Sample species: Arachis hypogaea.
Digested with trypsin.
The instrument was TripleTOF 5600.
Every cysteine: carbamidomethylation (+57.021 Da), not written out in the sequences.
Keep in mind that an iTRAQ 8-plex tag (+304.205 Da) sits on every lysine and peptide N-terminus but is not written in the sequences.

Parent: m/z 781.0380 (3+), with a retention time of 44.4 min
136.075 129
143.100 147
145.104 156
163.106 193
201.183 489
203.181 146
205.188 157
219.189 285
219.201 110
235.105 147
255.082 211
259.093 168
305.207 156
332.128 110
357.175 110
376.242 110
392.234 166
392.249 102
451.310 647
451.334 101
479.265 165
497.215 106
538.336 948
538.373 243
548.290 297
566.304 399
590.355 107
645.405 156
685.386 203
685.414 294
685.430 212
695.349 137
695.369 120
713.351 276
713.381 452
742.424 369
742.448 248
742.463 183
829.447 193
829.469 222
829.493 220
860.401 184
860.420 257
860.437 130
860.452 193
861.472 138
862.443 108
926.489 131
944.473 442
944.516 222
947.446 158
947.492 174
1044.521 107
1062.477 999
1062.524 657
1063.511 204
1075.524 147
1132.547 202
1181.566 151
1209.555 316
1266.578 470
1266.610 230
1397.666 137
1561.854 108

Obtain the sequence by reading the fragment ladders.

From precursor m/z 781.0380 and charge 3+, the neutral mass comes to 2340.092 Da.

y series read C-terminus first; origin at water plus a proton (19.018):
y1 451.310: +432.292 = K(+304.21)
y3 685.414: +234.104 = a gap, perhaps A + Y, or F + S, or H + P
y4 742.448: +57.034 = G
y5 829.469: +87.021 = S
y7 1075.524: +246.055 = a gap, perhaps D + M
y8 1132.547: +57.023 = G
End of the y ladder to MH+: 1208.55 = an unassigned stretch

b ladder from the N-terminus, baseline proton = 1.007:
b1 392.249: +391.242 = S with the terminal +304.21
b3 566.304: +174.055 = perhaps S + S
b4 713.381: +147.077 = F
b5 860.452: +147.071 = F
b6 947.492: +87.040 = S
b7 1062.524: +115.032 = D
b9 1266.610: +204.086 = a gap, perhaps F + G
b10 1397.666: +131.056 = M

Between the cleavages of b 1062.524 and y 1132.547, by the precursor mass: 147.04 = F
Between the cleavages of b 1397.666 and y 829.469, by the precursor mass: 114.97 = D

Sequence with mass gaps: S[gap 174.055]FFSDFGMDSG[gap 234.104]K.

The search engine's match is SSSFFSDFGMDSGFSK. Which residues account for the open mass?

SS weighs 174.064, for the gap of 174.055.
FS weighs 234.100, for the gap of 234.104.
Whole peptide: calculated 2340.119 Da, measured 2340.092.

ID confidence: almost certain
Annotated peaks:
b1	392.249
y1	451.310
b3-H2O	548.290
b3	566.304
a4	685.386
y3	685.414
b4-H2O	695.369
b4	713.381
y4	742.448
y5	829.469
b5	860.452
y6-H2O	926.489
y6	944.516
b6	947.492
b7	1062.524
y7	1075.524
y8	1132.547
b8	1209.555
b9	1266.610
b10	1397.666